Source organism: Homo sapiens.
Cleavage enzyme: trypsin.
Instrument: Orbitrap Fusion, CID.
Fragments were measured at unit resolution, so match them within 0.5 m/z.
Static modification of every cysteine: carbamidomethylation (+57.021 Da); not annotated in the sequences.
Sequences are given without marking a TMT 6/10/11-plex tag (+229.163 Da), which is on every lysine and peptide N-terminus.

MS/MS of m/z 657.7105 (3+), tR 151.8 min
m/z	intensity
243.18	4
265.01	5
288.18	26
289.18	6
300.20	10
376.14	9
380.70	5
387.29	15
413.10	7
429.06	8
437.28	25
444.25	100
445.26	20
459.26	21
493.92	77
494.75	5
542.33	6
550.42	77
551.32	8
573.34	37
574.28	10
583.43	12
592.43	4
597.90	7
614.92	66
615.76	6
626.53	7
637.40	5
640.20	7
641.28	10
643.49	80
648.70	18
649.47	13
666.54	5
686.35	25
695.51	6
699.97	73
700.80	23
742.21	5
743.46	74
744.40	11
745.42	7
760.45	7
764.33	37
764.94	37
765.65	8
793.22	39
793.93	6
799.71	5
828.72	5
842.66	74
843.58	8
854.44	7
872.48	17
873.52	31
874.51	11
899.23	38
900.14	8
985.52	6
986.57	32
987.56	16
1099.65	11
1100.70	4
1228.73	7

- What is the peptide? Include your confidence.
  ELCQLLLEGLEGVLR
Estimated confidence: 99%

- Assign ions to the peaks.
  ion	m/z
y2+	288.18
y3+	387.29
y4+	444.25
y4+ M+1	445.26
y5+	573.34
y5+ M+1	574.28
b8++	614.92
b9++	643.49
y6+	686.35
b10++	699.97
y7+	743.46
y7+ M+1	744.40
b4+	760.45
b11++	764.33
b12++	793.22
b13++	842.66
y8-H2O+	854.44
y8+	872.48
b5+	873.52
b5+ M+1	874.51
b14++	899.23
y9+	985.52
b6+	986.57
b6+ M+1	987.56
b7+	1099.65
b7+ M+1	1100.70
b8+	1228.73